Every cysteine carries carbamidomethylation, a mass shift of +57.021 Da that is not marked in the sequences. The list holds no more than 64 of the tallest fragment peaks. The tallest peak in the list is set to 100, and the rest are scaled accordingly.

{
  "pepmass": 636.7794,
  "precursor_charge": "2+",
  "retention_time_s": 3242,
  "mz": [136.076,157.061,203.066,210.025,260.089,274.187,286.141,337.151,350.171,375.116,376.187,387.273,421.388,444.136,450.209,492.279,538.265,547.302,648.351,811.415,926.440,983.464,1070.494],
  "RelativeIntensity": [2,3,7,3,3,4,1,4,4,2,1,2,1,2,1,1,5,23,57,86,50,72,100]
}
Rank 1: SDSGN[+0.9840]YTCLVR, probability 99%
Mods: deamidation on N5
Calculated monoisotopic mass: 1271.5452 Da
Matched intensity: 94%
Bond coverage: 8 of 10
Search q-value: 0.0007
Protein match: Matrix-remodeling-associated protein 5 (MXRA5, Q9NR99)
Neutral mass: 1271.544 Da
Peak annotations:
y(2) 274.187
y(3) 387.273
y(4) 547.302
y(5) 648.351
y(6) 811.415
y(7) 926.440
y(8) 983.464
y(9) 1070.494
b(2) 203.066
b(5)-H2O 444.136
int DSG 260.089
int DSGN[+0.9840] 375.116
immonium Y 136.076

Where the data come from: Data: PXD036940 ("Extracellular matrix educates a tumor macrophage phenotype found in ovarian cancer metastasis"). In terms of species, the sample is from Homo sapiens. The study asks whether the tumor extracellular matrix directly educates tumor-associated macrophage phenotypes in ovarian cancer omental metastasis. Patient metastatic tissues were decellularized, and their ECM composition was profiled by ECM-focused proteomics; these profiles were grouped into ECM composition groups and related to disease score and immune cell counts. Monocytes were then cultured on the decellularized tissues. The sample: clinical group: ovarian cancer metastasis; extract: ECM enrichment, urea solubilization, trypsin digest. Digestion enzyme: trypsin. Instrument for these spectra: Q Exactive.